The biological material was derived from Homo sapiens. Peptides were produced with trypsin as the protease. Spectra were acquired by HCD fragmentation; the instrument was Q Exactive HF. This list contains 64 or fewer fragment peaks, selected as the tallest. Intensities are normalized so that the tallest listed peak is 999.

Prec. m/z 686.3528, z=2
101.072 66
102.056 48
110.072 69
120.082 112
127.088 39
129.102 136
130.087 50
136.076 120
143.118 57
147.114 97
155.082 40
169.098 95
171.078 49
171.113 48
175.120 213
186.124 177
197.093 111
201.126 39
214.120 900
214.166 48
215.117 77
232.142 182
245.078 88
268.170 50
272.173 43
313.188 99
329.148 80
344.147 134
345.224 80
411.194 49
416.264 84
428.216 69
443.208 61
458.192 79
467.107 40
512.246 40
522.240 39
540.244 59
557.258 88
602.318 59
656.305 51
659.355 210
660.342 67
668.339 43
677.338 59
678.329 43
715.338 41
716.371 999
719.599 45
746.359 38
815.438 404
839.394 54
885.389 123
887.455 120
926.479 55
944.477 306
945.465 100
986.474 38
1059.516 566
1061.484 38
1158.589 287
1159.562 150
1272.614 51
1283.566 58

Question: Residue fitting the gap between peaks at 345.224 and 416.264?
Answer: Taking the difference yields 71.040, in agreement with alanine (A), residue mass 71.037.

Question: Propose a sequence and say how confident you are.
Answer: VNVDEVGGE(+57.02)ALGR
Confidence in the match: fairly confident, 90%

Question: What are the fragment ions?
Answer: [(102.056, "imm(E)"), (143.118, "LG-CO internal"), (171.113, "LG internal"), (175.120, "y1"), (186.124, "a2"), (197.093, "b2-NH3"), (214.120, "b2"), (215.117, "y2-NH3"), (232.142, "y2"), (245.078, "DE internal"), (313.188, "b3"), (329.148, "NVD internal"), (344.147, "VDE internal"), (345.224, "y3"), (411.194, "b4-NH3"), (416.264, "y4"), (428.216, "b4"), (458.192, "NVDE internal"), (557.258, "b5"), (602.318, "y5"), (659.355, "y6"), (677.338, "prec-H2O++"), (716.371, "y7"), (815.438, "y8"), (926.479, "y9-H2O"), (944.477, "y9"), (1059.516, "y10"), (1158.589, "y11"), (1272.614, "y12")]

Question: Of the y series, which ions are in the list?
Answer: y1, y2, y3, y4, y5, y6, y7, y8, y9, y10, y11 and y12.

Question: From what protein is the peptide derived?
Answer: Hemoglobin subunit beta (HBB, P68871), residues 19 to 31.

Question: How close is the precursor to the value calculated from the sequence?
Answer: From the calculated m/z, 686.3468, an error of +8.8 ppm follows.

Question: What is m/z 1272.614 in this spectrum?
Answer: The peak at m/z 1272.614 comes from y12, that is, the last 12 residues (NVDEVGGEALGR), charge 1+.